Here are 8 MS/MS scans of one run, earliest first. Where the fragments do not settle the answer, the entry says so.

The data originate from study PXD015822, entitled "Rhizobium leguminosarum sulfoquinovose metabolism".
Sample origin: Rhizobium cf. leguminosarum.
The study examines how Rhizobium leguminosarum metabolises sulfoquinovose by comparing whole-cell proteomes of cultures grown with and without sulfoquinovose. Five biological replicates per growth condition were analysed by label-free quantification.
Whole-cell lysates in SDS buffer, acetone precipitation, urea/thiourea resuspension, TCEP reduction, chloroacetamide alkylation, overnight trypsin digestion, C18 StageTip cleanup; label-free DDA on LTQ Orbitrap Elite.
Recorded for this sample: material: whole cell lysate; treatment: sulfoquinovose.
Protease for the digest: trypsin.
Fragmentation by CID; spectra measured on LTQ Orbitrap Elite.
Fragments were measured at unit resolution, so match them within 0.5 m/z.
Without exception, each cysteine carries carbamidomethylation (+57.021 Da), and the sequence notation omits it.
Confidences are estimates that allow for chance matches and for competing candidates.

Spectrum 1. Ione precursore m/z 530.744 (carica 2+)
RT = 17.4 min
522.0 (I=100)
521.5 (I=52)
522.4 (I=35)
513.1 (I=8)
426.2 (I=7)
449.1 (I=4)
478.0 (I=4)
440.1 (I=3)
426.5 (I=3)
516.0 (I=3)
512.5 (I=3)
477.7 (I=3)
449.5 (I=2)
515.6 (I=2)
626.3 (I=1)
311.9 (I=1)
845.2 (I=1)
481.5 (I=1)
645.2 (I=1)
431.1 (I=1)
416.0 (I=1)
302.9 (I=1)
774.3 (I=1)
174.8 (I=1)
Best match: QSAEEGFHR 0.90
Cleavages seen: 2 of 8; Order taken from the database: Q1-E4, G6-R9
What each peak is: 516.0 y4, 416.0 b4, 522.0 precursor-H2O++

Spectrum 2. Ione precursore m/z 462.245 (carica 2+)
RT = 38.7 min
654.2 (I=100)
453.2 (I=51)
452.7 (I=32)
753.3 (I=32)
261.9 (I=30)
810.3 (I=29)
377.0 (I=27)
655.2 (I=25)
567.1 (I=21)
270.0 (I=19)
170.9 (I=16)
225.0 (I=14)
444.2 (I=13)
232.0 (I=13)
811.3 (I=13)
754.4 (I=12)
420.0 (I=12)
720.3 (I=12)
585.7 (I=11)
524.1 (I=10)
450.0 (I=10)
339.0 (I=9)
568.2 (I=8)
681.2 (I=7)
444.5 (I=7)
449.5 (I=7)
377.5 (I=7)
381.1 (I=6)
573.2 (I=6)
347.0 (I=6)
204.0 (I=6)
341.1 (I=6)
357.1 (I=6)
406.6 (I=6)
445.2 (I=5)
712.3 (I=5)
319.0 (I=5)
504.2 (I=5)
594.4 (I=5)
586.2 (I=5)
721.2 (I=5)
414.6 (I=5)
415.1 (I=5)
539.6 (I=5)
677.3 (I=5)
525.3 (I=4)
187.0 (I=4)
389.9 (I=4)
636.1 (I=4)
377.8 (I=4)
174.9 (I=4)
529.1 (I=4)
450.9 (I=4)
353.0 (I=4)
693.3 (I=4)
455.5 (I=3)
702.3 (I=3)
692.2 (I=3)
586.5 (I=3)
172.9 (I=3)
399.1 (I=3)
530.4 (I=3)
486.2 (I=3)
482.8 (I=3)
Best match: LGVSFTDGK 0.99
Cleavages seen: 7 of 8; Order taken from the database: G8-K9
What each peak is: 204.0 y2, 319.0 y3, 420.0 y4, 567.1 y5, 654.2 y6, 753.3 y7, 377.0 y7++, 810.3 y8, 170.9 b2, 270.0 b3, 357.1 b4, 504.2 b5, 720.3 b7, 187.0 y2-NH3, 636.1 y6-H2O, 339.0 b4-H2O, 486.2 b5-H2O, 702.3 b7-H2O, 692.2 a7, 453.2 precursor-H2O++, 568.2 y5 isotope, 655.2 y6 isotope, 721.2 b7 isotope, 754.4 y7 isotope, 811.3 y8 isotope

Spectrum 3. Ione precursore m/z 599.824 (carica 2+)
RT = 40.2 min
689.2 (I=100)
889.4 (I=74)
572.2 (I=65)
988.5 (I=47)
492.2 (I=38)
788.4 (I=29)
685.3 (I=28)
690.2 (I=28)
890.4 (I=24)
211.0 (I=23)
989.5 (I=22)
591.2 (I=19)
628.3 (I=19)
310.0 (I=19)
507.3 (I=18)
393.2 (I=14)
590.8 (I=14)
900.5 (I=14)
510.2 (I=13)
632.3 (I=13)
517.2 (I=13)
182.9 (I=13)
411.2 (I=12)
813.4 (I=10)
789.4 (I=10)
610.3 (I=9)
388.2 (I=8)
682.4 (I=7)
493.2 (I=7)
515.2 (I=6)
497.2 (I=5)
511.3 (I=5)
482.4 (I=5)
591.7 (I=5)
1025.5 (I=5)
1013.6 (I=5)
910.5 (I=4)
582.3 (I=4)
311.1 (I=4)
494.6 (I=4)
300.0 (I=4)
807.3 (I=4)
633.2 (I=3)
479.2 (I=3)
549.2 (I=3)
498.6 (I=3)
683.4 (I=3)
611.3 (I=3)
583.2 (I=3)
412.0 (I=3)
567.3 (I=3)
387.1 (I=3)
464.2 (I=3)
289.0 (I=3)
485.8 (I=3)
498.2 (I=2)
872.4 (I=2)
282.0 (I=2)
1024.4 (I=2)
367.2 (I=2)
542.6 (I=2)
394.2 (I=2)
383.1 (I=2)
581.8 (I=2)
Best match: PLVTVGDEVNR 0.99
Cleavages seen: 9 of 10; Order taken from the database: P1-L2
What each peak is: 289.0 y2, 388.2 y3, 517.2 y4, 632.3 y5, 689.2 y6, 788.4 y7, 889.4 y8, 988.5 y9, 211.0 b2, 310.0 b3, 411.2 b4, 510.2 b5, 567.3 b6, 682.4 b7, 910.5 b9, 1024.4 b10, 872.4 y8-NH3, 393.2 b4-H2O, 492.2 b5-H2O, 549.2 b6-H2O, 590.8 precursor-H2O++, 412.0 b4 isotope, 493.2 b5-H2O isotope, 511.3 b5 isotope, 633.2 y5 isotope, 683.4 b7 isotope, 690.2 y6 isotope, 789.4 y7 isotope, 890.4 y8 isotope, 989.5 y9 isotope

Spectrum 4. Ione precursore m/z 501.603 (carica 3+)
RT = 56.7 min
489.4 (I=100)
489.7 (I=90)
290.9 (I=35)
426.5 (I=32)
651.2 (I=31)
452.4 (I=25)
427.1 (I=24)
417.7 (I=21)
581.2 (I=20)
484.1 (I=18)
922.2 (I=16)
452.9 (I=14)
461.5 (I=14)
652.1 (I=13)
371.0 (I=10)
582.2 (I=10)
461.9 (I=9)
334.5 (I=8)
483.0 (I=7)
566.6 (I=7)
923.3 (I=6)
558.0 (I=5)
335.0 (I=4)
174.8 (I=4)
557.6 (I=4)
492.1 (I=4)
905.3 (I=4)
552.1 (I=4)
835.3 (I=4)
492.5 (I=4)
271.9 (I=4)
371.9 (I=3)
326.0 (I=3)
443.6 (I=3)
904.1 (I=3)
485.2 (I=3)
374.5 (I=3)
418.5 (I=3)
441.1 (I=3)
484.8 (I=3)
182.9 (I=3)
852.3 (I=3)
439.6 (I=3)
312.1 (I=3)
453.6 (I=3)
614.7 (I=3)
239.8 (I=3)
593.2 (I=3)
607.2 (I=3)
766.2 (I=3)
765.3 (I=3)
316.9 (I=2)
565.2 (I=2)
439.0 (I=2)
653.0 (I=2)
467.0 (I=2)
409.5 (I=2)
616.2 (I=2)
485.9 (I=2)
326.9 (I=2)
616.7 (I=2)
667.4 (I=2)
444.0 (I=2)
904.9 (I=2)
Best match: N(deam)GHEIVPSSPLVPR 0.95
Cleavages seen: 10 of 13; Order taken from the database: N1-E4
What each peak is: 174.8 y1, 271.9 y2, 371.0 y3, 484.1 y4, 581.2 y5, 290.9 y5++, 852.3 y8, 426.5 y8++, 439.0 b4, 552.1 b5, 651.2 b6, 374.5 b7++, 835.3 b8, 922.2 b9, 461.5 b9++, 566.6 b11++, 616.2 b12++, 417.7 y8-H2O++, 452.4 b9-H2O++, 371.9 y3 isotope, 582.2 y5 isotope, 652.1 b6 isotope, 923.3 b9 isotope

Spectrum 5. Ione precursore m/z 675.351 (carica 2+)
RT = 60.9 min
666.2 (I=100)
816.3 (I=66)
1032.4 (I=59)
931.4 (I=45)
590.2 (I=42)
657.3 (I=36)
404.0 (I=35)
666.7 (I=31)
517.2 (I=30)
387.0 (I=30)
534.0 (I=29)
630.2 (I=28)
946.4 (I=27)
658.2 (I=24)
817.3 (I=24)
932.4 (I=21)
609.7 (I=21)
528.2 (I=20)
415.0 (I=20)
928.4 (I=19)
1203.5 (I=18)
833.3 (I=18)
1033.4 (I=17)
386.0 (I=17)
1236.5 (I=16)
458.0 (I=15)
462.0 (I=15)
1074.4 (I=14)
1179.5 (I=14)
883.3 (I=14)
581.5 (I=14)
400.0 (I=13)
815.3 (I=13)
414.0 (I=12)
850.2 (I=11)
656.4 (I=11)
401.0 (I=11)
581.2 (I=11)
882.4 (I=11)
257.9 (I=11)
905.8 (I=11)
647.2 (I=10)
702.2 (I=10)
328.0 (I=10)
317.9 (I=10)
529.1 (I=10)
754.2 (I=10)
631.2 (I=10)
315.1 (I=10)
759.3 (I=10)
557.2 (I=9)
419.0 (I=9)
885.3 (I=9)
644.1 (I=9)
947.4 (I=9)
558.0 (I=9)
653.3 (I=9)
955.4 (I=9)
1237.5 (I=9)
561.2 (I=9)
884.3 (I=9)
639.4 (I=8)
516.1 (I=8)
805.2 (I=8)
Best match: IGFTN(deam)GELIQEK 0.95
Cleavages seen: 11 of 11; Order taken from the database: none
What each peak is: 404.0 y3, 517.2 y4, 630.2 y5, 759.3 y6, 816.3 y7, 931.4 y8, 1032.4 y9, 1179.5 y10, 590.2 y10++, 1236.5 y11, 317.9 b3, 419.0 b4, 534.0 b5, 833.3 b8, 946.4 b9, 1074.4 b10, 1203.5 b11, 516.1 b5-H2O, 702.2 b7-H2O, 815.3 b8-H2O, 928.4 b9-H2O, 666.2 precursor-H2O++, 631.2 y5 isotope, 817.3 y7 isotope, 932.4 y8 isotope, 947.4 b9 isotope, 1033.4 y9 isotope, 1237.5 y11 isotope

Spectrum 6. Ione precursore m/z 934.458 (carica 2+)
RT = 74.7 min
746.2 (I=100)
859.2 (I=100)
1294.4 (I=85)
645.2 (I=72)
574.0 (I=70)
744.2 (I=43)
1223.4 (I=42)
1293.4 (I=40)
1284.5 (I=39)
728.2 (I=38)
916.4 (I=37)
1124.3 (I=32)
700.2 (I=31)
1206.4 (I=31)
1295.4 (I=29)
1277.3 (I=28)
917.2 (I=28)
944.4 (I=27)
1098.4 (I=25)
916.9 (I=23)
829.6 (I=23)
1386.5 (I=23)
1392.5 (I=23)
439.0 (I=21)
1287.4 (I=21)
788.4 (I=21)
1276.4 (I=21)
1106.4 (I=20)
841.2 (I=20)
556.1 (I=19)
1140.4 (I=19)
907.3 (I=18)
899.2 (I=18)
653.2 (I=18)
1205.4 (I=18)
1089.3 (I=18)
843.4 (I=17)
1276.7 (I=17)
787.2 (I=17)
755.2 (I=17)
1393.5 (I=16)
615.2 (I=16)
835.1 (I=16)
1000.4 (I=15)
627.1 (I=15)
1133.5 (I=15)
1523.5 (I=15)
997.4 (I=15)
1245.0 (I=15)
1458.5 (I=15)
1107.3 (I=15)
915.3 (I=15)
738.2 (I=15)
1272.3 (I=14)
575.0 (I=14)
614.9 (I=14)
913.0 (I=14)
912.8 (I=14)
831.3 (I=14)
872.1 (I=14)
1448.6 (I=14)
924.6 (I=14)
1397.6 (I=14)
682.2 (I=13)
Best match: NFGYVDEVTVVAPGTN(deam)GK 0.75
What each peak is: 574.0 y6, 645.2 y7, 744.2 y8, 843.4 y9, 944.4 y10, 1287.4 y13, 1386.5 y14, 1124.3 b10, 1223.4 b11, 1294.4 b12, 1448.6 b14, 556.1 y6-H2O, 627.1 y7-H2O, 907.3 b8-NH3, 1106.4 b10-H2O, 1205.4 b11-H2O, 1206.4 b11-NH3, 1276.4 b12-H2O, 1277.3 b12-NH3, 575.0 y6 isotope, 1295.4 b12 isotope

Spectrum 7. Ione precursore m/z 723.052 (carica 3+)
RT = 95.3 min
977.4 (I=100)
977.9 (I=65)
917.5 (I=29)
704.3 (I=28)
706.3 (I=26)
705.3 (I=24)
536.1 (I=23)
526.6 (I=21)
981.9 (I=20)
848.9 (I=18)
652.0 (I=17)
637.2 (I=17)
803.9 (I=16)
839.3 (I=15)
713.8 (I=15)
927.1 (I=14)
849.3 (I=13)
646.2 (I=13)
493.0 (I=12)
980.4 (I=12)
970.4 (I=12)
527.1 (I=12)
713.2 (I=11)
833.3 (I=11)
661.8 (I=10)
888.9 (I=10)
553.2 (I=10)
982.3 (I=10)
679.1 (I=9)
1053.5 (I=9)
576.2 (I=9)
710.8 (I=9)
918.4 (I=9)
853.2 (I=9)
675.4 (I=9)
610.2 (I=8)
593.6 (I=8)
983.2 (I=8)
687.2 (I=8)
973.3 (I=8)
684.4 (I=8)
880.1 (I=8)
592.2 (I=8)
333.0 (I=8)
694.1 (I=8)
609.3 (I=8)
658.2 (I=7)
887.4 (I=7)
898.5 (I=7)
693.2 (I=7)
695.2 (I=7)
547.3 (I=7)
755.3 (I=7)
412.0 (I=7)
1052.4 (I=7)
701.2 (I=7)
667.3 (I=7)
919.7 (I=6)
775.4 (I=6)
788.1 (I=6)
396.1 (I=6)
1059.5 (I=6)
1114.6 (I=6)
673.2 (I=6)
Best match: KLVTGVNVFDIFEGASVGEGK selected as M+1 0.85; KLVTGVNVFDIFEGASLGDGK selected as M+1 0.05
Cleavages seen: 9 of 20; Order taken from the database: K1-D10, G14-A15, G20-K21
What each peak is, assuming the first: 333.0 y3, 576.2 y6, 704.3 y8, 833.3 y9, 980.4 y10, 547.3 y11++, 593.6 b11++, 667.3 b12++, 839.3 b16++, 888.9 b17++, 917.5 b18++, 981.9 b19++, 687.2 y8-NH3, 880.1 b17-H2O++

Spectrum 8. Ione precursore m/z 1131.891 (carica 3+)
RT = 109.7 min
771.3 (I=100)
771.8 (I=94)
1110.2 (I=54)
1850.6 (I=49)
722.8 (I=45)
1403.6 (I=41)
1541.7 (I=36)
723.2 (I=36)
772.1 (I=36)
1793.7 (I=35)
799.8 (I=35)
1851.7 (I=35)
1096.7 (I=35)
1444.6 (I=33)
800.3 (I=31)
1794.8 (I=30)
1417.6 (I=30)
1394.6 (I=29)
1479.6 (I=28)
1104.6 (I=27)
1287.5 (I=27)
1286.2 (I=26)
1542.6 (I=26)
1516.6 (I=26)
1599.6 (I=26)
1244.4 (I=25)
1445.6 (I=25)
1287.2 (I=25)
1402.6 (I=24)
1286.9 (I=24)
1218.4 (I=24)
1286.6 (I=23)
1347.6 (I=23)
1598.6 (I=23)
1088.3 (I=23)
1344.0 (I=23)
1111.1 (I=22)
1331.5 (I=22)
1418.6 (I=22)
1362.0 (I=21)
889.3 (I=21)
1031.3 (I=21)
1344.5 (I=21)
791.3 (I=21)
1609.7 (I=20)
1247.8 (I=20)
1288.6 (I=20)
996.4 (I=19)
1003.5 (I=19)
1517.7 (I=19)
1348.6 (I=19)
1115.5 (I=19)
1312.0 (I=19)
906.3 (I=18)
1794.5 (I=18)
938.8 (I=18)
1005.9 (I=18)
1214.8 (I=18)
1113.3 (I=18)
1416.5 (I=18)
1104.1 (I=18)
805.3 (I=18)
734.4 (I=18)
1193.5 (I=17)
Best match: TAFDLGITHFDLAN(deam)NYGPPPGSAETAFGEILR selected as M+1 0.50; TAFDLGITHFDLANN(deam)YGPPPGSAETAFGEILR selected as M+1 0.30; TAFDLGITHFDLANNYGPPPGSAETAFGEILR selected as M+2 0.10
What each peak is, assuming the first: 734.4 y6, 805.3 y7, 906.3 y8, 1193.5 y11, 1347.6 y13, 1444.6 y14, 722.8 y14++, 1541.7 y15, 771.3 y15++, 1598.6 y16, 799.8 y16++, 938.8 y18++, 996.4 y19++, 1031.3 y20++, 1088.3 y21++, 1287.5 y24++, 1479.6 y28++, 1218.4 b11, 1331.5 b12, 1402.6 b13, 1244.4 b24++, 1403.6 b27++, 1609.7 b31++, 1394.6 y26++ or b27-H2O++, 1348.6 y13 isotope, 1445.6 y14 isotope, 1542.6 y15 isotope, 1599.6 y16 isotope